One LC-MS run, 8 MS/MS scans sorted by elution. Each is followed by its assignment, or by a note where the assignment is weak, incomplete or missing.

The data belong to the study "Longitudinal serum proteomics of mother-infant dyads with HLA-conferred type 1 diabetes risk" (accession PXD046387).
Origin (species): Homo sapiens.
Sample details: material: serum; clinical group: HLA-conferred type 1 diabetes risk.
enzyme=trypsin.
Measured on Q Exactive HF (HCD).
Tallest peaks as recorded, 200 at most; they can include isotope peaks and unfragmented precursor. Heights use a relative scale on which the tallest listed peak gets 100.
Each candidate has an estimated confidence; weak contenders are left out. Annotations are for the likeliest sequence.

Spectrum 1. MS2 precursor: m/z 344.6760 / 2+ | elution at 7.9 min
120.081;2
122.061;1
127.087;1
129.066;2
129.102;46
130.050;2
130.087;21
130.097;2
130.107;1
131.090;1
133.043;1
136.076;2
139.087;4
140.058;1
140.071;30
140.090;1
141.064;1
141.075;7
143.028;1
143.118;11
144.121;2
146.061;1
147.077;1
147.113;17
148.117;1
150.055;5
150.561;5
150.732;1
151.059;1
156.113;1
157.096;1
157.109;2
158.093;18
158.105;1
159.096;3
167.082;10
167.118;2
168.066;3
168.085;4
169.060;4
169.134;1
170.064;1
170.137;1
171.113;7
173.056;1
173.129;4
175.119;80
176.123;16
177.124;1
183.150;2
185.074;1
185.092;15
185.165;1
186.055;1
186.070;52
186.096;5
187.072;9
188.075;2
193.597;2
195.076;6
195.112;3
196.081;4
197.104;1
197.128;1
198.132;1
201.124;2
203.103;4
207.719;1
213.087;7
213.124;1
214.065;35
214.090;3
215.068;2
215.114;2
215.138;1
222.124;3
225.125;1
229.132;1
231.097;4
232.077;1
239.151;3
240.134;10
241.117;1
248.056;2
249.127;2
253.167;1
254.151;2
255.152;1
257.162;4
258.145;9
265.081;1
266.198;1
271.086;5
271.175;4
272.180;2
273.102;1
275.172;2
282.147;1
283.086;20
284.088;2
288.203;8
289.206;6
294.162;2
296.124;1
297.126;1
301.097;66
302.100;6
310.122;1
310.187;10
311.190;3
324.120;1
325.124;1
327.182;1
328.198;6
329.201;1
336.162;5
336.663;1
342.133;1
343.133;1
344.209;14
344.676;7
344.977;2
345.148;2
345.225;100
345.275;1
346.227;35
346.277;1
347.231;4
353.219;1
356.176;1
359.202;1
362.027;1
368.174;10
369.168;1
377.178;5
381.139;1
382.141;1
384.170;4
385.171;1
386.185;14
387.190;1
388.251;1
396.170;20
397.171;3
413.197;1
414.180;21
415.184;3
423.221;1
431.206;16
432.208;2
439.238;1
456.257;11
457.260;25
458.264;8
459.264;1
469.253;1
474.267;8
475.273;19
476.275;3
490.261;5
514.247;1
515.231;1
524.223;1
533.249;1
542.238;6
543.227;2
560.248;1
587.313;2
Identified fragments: 129.102: y1-H2O+ | 130.087: y1-NH3+ | 131.090: y1-NH3+ M+1 | 133.043: immonium C(cam) | 141.064: b2+ | 147.113: y1+ | 148.117: y1+ M+1 | 201.124: y2-NH3+ | 257.162: y3-H2O+ | 258.145: y3-NH3+ | 273.102: a3+ | 275.172: y3+ | 283.086: b3-H2O+ | 284.088: b3-H2O+ M+1 | 301.097: b3+ | 302.100: b3+ M+1 | 336.162: precursor-NH3++ | 336.663: precursor-NH3++ M+1 | 344.676: precursor++ | 386.185: a4+ | 387.190: a4+ M+1 | 388.251: y4+ | 396.170: b4-H2O+ | 397.171: b4-H2O+ M+1 | 414.180: b4+ | 415.184: b4+ M+1 | 514.247: a6+ | 524.223: b6-H2O+ | 542.238: b6+
Leading candidate: T(-18.01)GC(+57.02)IGAK
Reliability: possible
Other contenders: none close

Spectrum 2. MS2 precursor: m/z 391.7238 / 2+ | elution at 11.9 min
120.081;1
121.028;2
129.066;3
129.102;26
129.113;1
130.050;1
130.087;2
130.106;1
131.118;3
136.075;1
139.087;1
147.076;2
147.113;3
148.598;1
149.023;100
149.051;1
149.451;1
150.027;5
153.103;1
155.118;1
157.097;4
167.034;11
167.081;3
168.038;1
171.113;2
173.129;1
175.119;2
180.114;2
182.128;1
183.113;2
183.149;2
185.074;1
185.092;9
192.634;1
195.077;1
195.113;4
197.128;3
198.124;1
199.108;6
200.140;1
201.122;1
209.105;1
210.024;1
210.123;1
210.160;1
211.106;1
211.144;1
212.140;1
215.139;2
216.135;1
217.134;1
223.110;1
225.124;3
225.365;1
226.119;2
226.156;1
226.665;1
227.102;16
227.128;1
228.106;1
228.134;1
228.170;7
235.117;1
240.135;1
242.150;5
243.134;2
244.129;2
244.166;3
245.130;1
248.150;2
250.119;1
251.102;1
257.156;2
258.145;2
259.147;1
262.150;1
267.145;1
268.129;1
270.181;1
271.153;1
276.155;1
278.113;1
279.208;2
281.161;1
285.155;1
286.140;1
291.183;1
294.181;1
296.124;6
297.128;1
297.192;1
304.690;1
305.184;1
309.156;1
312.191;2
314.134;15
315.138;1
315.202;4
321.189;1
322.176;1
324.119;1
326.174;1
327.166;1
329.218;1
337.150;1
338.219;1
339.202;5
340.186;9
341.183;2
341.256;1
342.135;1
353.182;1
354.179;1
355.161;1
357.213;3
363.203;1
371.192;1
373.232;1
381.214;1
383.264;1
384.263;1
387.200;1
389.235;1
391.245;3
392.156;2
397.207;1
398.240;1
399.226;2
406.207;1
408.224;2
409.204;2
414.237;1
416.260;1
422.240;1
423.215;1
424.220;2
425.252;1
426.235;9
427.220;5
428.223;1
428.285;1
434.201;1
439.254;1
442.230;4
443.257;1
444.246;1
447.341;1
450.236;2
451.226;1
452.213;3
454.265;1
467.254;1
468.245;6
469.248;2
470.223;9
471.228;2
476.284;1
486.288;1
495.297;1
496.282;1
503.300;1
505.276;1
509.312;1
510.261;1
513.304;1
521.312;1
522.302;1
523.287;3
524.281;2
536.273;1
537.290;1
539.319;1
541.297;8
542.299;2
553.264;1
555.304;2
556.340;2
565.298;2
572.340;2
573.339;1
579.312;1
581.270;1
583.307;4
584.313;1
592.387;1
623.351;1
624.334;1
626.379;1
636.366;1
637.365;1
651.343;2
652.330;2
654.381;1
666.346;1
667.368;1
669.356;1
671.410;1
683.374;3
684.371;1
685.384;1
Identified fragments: 129.102: y1-H2O+ | 130.087: y1-NH3+ | 147.113: y1+ | 200.140: y2-H2O+ | 201.122: y2-NH3+ | 240.135: b2-H2O+ | 258.145: b2+ | 259.147: b2+ M+1 | 297.192: y3-H2O+ | 315.202: y3+ | 353.182: b3-H2O+ | 371.192: b3+ | 450.236: b4-H2O+ | 468.245: b4+ | 469.248: b4+ M+1 | 565.298: b5+ | 636.366: y6-NH3+ | 637.365: y6-NH3+ M+1
Leading candidate: EKP(+15.99)PPAK
Reliability: unlikely
Other contenders: none close

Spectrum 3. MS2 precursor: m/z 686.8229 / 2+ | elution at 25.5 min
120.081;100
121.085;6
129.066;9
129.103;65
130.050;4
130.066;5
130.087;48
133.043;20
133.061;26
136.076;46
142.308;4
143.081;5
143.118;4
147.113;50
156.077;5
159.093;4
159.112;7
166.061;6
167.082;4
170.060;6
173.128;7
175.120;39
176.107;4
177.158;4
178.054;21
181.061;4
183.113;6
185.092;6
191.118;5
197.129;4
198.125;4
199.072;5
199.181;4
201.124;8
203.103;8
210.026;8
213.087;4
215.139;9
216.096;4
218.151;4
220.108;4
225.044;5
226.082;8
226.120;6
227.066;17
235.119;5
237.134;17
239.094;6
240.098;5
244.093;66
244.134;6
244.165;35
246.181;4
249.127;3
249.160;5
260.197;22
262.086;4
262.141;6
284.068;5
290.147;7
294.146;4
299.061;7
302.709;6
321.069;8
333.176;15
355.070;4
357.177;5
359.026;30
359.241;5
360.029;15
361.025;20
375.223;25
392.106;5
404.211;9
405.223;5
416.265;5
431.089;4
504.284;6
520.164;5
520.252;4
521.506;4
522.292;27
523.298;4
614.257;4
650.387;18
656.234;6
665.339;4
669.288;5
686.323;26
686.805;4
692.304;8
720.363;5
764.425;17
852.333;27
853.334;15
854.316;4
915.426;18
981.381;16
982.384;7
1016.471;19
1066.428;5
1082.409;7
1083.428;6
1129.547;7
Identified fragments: 120.081: immonium F | 121.085: immonium F M+1 | 129.103: y1-H2O+ | 130.087: y1-NH3+ | 147.113: y1+ | 216.096: a2+ | 226.082: b2-H2O+ | 227.066: b2-NH3+ | 244.093: b2+ | 260.197: y2+ | 357.177: b3+ | 375.223: y3+ | 504.284: y4-H2O+ | 522.292: y4+ | 523.298: y4+ M+1 | 650.387: y5+ | 764.425: y6+ | 915.426: y7+ | 1016.471: y8+ | 1129.547: y9+
Leading candidate: DQLTC(+47.98)NKFDLK
Reliability: probable
Other contenders: none close
PTMs: trioxidation on C5
Protein's organism: Homo sapiens
Residues whose order the peaks leave open: D1-Q2

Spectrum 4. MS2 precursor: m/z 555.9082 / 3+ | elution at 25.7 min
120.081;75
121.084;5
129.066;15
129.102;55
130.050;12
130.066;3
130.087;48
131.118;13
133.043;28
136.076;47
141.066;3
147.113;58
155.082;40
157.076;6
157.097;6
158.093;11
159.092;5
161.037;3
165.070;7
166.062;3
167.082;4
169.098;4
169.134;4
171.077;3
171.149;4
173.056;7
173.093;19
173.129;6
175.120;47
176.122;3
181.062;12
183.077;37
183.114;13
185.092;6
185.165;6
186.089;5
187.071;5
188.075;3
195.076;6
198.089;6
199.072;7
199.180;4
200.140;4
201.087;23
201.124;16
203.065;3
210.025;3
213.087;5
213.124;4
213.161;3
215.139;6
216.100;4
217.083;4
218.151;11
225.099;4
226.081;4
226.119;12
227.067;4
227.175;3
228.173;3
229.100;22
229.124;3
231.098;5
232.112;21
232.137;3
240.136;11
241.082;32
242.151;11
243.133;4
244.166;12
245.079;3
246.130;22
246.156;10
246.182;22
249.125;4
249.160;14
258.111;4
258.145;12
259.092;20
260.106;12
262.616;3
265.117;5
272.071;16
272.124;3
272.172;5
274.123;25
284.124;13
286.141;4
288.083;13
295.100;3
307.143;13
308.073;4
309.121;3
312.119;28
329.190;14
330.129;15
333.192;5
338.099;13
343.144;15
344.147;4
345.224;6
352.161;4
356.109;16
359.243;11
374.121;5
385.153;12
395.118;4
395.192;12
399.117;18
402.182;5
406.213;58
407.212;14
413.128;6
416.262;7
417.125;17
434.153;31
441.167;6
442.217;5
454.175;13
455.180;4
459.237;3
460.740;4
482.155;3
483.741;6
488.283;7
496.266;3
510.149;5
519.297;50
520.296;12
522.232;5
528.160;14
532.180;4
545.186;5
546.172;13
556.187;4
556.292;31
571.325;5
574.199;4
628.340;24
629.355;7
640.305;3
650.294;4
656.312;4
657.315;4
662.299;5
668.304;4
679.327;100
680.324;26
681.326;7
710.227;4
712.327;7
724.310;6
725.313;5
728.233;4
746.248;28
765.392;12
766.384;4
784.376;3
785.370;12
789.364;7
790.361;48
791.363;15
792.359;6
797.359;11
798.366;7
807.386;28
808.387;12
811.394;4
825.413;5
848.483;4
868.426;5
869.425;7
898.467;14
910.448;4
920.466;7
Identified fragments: 129.102: y1-H2O+ | 130.087: y1-NH3+ | 133.043: immonium C(cam) | 147.113: y1+ | 173.093: a2+ | 183.077: b2-H2O+ | 201.087: b2+ | 228.173: y2-H2O+ | 246.182: y2+ | 286.141: int(GDL) | 288.083: int(DGD) | 312.119: b3-H2O+ | 330.129: b3+ | 356.109: int(EED-H2O) | 374.121: int(EED) | 402.182: int(LQC(+57.02)) | 406.213: y3+ | 417.125: int(EDGD) | 434.153: int(C(+57.02)LC(+57.02)) | 441.167: b4-H2O+ | 460.740: y7++ | 519.297: y4+ | 520.296: y4+ M+1 | 574.199: b5+ | 662.299: y5-NH3+ | 679.327: y5+ | 680.324: y5+ M+1 | 681.326: y5+ M+2 | 724.310: y12-H2O++ | 728.233: b7-H2O+ | 746.248: b7+ | 790.361: y6-NH3+ | 791.363: y6-NH3+ M+1 | 792.359: y6-NH3+ M+2 | 807.386: y6+ | 808.387: y6+ M+1 | 920.466: y7+
Leading candidate: EAEEDGDLQC(+57.02)LC(+57.02)VK
Reliability: confident
Other contenders: none close
PTMs: carbamidomethylation on C10 and carbamidomethylation on C12
Residues whose order the peaks leave open: E1-A2, E4-D5, G6-D7

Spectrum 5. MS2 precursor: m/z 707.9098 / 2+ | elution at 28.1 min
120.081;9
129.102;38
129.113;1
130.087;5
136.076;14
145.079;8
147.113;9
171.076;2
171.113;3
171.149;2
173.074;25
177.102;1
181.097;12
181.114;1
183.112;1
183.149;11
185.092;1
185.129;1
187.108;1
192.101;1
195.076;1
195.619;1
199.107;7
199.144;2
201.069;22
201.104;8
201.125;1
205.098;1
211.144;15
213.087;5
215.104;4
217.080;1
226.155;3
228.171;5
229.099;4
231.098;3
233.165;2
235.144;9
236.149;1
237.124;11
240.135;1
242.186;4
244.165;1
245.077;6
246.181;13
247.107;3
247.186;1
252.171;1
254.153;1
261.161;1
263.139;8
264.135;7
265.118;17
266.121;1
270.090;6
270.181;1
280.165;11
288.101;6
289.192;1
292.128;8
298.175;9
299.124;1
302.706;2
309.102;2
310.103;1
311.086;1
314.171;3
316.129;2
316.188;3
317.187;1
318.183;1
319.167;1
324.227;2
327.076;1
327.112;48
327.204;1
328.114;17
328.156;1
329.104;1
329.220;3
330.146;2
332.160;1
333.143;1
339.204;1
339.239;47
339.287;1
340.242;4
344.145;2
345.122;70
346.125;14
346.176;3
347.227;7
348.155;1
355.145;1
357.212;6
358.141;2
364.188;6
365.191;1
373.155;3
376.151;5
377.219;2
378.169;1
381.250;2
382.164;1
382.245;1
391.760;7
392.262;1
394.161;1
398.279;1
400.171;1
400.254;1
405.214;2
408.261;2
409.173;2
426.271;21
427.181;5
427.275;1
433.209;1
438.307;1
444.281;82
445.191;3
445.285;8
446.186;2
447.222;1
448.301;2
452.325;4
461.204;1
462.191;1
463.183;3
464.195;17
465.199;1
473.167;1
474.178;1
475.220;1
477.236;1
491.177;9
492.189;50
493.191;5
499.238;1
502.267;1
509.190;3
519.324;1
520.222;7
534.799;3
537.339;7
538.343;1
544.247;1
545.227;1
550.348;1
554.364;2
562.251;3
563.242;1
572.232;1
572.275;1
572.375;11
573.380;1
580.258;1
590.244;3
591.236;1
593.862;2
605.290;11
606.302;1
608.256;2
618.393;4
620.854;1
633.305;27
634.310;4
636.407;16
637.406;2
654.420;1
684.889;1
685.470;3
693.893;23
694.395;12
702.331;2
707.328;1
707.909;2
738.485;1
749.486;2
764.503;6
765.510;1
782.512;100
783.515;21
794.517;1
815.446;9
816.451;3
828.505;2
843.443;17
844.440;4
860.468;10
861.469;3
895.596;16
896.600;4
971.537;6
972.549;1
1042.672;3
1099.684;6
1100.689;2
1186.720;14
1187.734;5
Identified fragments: no ion series assigned
Leading candidate: no reliable match

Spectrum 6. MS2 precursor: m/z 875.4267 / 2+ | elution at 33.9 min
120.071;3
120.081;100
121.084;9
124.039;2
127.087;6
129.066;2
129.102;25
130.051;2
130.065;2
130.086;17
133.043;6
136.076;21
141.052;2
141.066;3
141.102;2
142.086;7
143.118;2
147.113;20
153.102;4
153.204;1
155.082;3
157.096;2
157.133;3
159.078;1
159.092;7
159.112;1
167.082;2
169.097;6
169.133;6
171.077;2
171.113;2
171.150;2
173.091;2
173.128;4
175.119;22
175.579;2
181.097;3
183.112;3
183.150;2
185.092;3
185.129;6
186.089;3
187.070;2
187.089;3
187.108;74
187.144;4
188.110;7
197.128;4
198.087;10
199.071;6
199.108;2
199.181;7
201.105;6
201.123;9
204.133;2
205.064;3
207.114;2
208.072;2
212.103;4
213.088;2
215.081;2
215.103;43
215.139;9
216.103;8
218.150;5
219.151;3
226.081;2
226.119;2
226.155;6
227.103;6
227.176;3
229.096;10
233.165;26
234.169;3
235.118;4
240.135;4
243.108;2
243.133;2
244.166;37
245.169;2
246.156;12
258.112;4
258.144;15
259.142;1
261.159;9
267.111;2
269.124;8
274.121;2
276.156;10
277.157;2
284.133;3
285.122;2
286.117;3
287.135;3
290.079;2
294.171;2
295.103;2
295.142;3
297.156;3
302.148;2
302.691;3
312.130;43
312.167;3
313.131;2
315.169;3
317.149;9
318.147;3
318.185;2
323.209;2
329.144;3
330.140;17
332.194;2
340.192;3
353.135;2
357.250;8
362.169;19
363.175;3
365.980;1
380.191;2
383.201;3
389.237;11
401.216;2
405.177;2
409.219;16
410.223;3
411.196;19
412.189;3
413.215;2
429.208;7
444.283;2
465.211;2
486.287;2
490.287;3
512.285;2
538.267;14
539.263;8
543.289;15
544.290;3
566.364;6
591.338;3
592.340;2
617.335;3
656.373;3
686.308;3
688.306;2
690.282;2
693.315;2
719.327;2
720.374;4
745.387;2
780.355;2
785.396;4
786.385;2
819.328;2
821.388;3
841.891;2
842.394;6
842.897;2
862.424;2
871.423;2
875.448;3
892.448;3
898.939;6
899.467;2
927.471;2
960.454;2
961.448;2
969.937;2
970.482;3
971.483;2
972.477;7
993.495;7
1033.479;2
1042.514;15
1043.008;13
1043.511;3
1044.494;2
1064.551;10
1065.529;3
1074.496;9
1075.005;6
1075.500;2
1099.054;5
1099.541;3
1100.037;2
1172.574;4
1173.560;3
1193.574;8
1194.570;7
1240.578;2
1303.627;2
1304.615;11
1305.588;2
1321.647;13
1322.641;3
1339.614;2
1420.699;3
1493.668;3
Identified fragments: 120.081: immonium F | 121.084: immonium F M+1 | 129.102: y1-H2O+ | 130.086: y1-NH3+ | 147.113: y1+ | 226.155: y2-H2O+ | 229.096: b2+ | 244.166: y2+ | 245.169: y2+ M+1 | 297.156: int(NTV-H2O) | 302.148: a3+ | 312.130: b3-H2O+ | 313.131: b3-H2O+ M+1 | 315.169: int(NTV) | 329.144: int(QEA) | 330.140: b3+ | 357.250: y3+ | 401.216: a4+ | 411.196: b4-H2O+ | 412.189: b4-NH3+ | 429.208: b4+ | 486.287: y4+ | 539.263: b5-H2O+ | 617.335: y5+ | 686.308: b6+ | 745.387: y6+ | 892.448: y7+ | 993.495: y8+ | 1064.551: y9+ | 1193.574: y10+ | 1194.570: y10+ M+1 | 1303.627: y11-H2O+ | 1304.615: y11-NH3+ | 1321.647: y11+ | 1322.641: y11+ M+1 | 1420.699: y12+
Leading candidate: (+43.01)-ANTVQEATFQMELPK
Reliability: probable
Other contenders: none close
PTMs: carbamylation on the N-terminus
Protein's organism: Homo sapiens
Residues whose order the peaks leave open: A1-N2

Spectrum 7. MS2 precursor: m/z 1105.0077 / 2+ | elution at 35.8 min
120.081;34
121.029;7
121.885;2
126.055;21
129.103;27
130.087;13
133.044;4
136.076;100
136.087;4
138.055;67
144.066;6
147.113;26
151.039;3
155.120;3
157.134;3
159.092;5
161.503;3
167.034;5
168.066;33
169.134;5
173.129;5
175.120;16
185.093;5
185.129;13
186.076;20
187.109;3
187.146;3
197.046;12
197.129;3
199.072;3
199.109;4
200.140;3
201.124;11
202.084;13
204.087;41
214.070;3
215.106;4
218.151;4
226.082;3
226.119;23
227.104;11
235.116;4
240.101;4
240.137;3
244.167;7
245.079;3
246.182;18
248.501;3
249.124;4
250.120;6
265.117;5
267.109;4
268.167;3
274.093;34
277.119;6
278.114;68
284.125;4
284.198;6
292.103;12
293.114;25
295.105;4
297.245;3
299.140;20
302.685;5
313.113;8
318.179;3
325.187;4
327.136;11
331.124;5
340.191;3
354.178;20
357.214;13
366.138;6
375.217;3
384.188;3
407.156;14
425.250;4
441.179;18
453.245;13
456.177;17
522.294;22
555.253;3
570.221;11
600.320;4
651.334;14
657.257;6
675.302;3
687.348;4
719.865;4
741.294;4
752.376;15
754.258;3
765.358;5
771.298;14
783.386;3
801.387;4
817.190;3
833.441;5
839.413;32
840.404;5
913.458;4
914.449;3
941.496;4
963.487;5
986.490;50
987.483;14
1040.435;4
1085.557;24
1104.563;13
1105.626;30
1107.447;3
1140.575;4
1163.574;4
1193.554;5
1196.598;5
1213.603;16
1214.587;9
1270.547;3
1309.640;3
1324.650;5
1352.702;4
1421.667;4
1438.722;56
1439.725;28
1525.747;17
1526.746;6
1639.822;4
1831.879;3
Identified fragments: 120.081: immonium F | 129.103: y1-H2O+ | 130.087: y1-NH3+ | 136.076: immonium Y | 147.113: y1+ | 185.093: int(SP) | 202.084: int(NS) | 226.119: int(PQ) | 246.182: y2+ | 249.124: int(EF-CO) | 250.120: a2+ | 265.117: int(YE-CO) | 277.119: int(EF) | 278.114: b2+ | 293.114: int(YE) | 299.140: int(YY-CO) | 313.113: int(ENS-H2O) | 327.136: int(YY) | 331.124: int(ENS) | 354.178: int(PQQ) | 357.214: y3-H2O+ | 375.217: y3+ | 407.156: int(YEN) | 441.179: b3+ | 453.245: int(PQQV) | 456.177: int(YYE) | 522.294: y4+ | 570.221: b4+ | 651.334: y5+ | 687.348: int(PQQVFS) | 719.865: y12++ | 752.376: y6+ | 754.258: b6-NH3+ | 771.298: b6+ | 839.413: y7+ | 986.490: y8+ | 1085.557: y9+ | 1107.447: b9-NH3+ | 1196.598: y10-NH3+ | 1213.603: y10+ | 1324.650: y11-NH3+ | 1438.722: y12+ | 1439.725: y12+ M+1 | 1525.747: y13+ | 1526.746: y13+ M+1 | 1639.822: y14+
Leading candidate: (+43.01)-AYYENSPQQVFSTEFEVK
Reliability: probable
Other contenders: none close
PTMs: carbamylation on the N-terminus
Protein's organism: Homo sapiens
Residues whose order the peaks leave open: A1-Y2, P7-Q8

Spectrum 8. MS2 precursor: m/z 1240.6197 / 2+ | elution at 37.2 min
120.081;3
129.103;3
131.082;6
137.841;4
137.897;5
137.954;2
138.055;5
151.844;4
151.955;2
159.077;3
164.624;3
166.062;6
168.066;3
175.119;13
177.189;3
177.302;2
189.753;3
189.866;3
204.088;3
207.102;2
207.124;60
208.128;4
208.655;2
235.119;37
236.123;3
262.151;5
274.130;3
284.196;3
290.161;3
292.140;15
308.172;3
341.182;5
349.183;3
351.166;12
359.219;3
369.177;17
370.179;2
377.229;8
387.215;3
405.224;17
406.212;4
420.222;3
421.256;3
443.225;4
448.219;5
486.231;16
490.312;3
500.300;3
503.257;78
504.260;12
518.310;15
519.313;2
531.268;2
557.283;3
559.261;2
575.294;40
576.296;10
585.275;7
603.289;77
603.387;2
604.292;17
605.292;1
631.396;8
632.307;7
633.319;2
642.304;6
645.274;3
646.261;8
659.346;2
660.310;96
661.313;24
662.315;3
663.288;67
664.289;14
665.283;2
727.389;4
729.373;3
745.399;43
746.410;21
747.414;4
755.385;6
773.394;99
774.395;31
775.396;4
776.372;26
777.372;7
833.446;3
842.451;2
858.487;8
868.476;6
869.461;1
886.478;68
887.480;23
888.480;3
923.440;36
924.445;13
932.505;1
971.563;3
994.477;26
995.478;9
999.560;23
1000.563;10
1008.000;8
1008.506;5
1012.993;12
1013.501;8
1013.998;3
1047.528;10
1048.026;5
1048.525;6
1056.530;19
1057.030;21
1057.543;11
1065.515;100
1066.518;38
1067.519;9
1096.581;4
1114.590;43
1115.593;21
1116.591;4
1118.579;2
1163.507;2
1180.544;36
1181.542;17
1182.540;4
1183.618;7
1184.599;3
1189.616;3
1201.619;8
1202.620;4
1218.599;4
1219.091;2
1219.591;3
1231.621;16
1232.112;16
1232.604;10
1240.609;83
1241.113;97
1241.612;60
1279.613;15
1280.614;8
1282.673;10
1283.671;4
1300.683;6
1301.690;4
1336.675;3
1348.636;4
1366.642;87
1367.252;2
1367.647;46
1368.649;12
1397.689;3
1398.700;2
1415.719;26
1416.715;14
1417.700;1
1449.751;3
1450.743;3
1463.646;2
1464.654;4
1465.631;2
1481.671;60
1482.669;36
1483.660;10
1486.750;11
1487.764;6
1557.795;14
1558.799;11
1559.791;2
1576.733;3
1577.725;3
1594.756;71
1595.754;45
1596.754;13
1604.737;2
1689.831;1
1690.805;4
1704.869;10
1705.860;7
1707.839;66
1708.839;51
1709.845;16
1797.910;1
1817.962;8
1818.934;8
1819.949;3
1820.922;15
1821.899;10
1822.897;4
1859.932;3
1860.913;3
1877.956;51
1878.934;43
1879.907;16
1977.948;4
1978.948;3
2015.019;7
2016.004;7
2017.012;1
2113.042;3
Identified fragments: 120.081: immonium F | 131.082: int(GT-CO) | 159.077: int(GT) | 175.119: y1+ | 207.124: int(PH-CO) | 208.128: int(PH-CO) M+1 | 235.119: int(PH) | 236.123: int(PH) M+1 | 262.151: y2+ | 284.196: int(GII) | 292.140: int(PHG) | 308.172: int(HGI) | 341.182: a4+ | 349.183: y3+ | 351.166: b4-H2O+ | 369.177: b4+ | 370.179: b4+ M+1 | 405.224: int(PHGI) | 421.256: int(HGII) | 448.219: b5-H2O+ | 486.231: y5-NH3+ | 503.257: y5+ | 504.260: y5+ M+1 | 518.310: int(PHGII) | 519.313: int(PHGII) M+1 | 575.294: a6+ | 576.296: a6+ M+1 | 585.275: b6-H2O+ | 603.289: b6+ | 604.292: b6+ M+1 | 605.292: b6+ M+2 | 631.396: int(PHGIIL) | 642.304: b7-H2O+ | 645.274: y6-H2O+ | 646.261: y6-NH3+ | 660.310: b7+ | 661.313: b7+ M+1 | 662.315: b7+ M+2 | 663.288: y6+ | 664.289: y6+ M+1 | 745.399: a8+ | 755.385: b8-H2O+ | 773.394: b8+ | 774.395: b8+ M+1 | 775.396: b8+ M+2 | 776.372: y7+ | 777.372: y7+ M+1 | 858.487: a9+ | 868.476: b9-H2O+ | 886.478: b9+ | 887.480: b9+ M+1 | 888.480: b9+ M+2 | 923.440: y8+ | 924.445: y8+ M+1 | 971.563: a10+ | 994.477: y9+ | 995.478: y9+ M+1 | 999.560: b10+ | 1000.563: b10+ M+1 | 1008.000: y19++ | 1008.506: y19++ M+1 | 1047.528: y20-H2O++ | 1048.026: y20-H2O++ M+1 | 1048.525: y20-H2O++ M+2 | 1056.530: y20++ | 1057.030: y20++ M+1 | 1065.515: y10+ | 1066.518: y10+ M+1 | 1067.519: y10+ M+2 | 1096.581: b11-H2O+ | 1114.590: b11+ | 1115.593: b11+ M+1 | 1116.591: b11+ M+2 | 1163.507: y11-NH3+ | 1180.544: y11+ | 1181.542: y11+ M+1 | 1182.540: y11+ M+2 | 1183.618: b12-H2O+ | 1201.619: b12+ | 1202.620: b12+ M+1 | 1231.621: precursor-H2O++ | 1240.609: precursor++ | 1241.113: precursor++ M+1 | 1241.612: precursor++ M+2 | 1279.613: y12+ | 1280.614: y12+ M+1 | 1282.673: b13-H2O+ | 1283.671: b13-H2O+ M+1 | 1300.683: b13+ | 1301.690: b13+ M+1 | 1348.636: y13-H2O+ | 1366.642: y13+ | 1367.647: y13+ M+1 | 1368.649: y13+ M+2 | 1415.719: b14+ | 1416.715: b14+ M+1 | 1463.646: y14-H2O+ | 1464.654: y14-NH3+ | 1481.671: y14+ | 1482.669: y14+ M+1 | 1486.750: b15+ | 1487.764: b15+ M+1 | 1557.795: b16+ | 1558.799: b16+ M+1 | 1559.791: b16+ M+2 | 1576.733: y15-H2O+ | 1577.725: y15-NH3+ | 1594.756: y15+ | 1595.754: y15+ M+1 | 1596.754: y15+ M+2 | 1689.831: y16-H2O+ | 1690.805: y16-NH3+ | 1704.869: b17+ | 1705.860: b17+ M+1 | 1707.839: y16+ | 1708.839: y16+ M+1 | 1709.845: y16+ M+2 | 1820.922: y17+ | 1859.932: y18-H2O+ | 1860.913: y18-NH3+ | 1877.956: y18+ | 2015.019: y19+
Leading candidate: (-18.01)-EVGTPHGIILDSVDAAFIC(+57.02)PGSSR
Reliability: likely
Other contenders: none close